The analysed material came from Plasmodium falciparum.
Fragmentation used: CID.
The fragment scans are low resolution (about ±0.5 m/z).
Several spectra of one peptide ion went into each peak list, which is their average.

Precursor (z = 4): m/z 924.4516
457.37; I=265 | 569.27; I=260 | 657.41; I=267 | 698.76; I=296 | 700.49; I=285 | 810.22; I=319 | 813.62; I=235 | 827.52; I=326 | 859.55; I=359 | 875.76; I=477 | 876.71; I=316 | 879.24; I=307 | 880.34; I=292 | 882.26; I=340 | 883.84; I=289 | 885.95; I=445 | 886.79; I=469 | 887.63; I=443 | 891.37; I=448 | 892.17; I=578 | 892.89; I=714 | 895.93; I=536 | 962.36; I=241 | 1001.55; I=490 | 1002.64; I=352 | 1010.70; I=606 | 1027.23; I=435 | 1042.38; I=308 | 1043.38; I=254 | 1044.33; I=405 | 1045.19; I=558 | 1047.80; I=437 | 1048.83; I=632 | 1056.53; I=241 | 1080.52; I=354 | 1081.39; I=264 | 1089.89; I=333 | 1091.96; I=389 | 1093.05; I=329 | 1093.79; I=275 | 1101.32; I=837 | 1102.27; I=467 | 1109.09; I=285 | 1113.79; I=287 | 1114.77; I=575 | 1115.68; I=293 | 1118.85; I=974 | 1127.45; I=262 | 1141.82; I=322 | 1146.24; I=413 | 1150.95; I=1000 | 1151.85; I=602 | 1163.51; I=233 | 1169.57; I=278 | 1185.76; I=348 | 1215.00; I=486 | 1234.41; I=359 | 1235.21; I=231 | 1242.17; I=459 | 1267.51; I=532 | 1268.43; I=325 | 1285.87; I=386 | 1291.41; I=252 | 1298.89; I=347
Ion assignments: 457.37 y4; 700.49 y6; 813.62 y7; 1001.55 y9; 1114.77 y10; 886.79 y17^2+; 1044.33 y19^2+; 1101.32 y20^2+; 1215.00 y22^2+; 1048.83 y28^3+; 1267.51 b10; 962.36 b15^2+; 1027.23 b16^2+; 1127.45 b18^2+; 1234.41 b21^2+; 1291.41 b22^2+; 569.27 b5-H3PO4; 1056.53 b9-H3PO4; 1169.57 b10-H3PO4; 1113.79 b19-H3PO4^2+; 1185.76 b21-H3PO4^2+; 1242.17 b22-H3PO4^2+; 1298.89 b23-H3PO4^2+; 698.76 b12-H3PO4^2+ or b11^2+; 1002.64 y9 13C; 1115.68 y10 13C; 1268.43 b10 13C
Rank 1: VRES(ph)DEETQIKVNWEEEAASGLLTSLKDNVPK (moderate); VRESDEET(ph)QIKVNWEEEAASGLLTSLKDNVPK (very low)
Positional isomers that this scan does not fully resolve.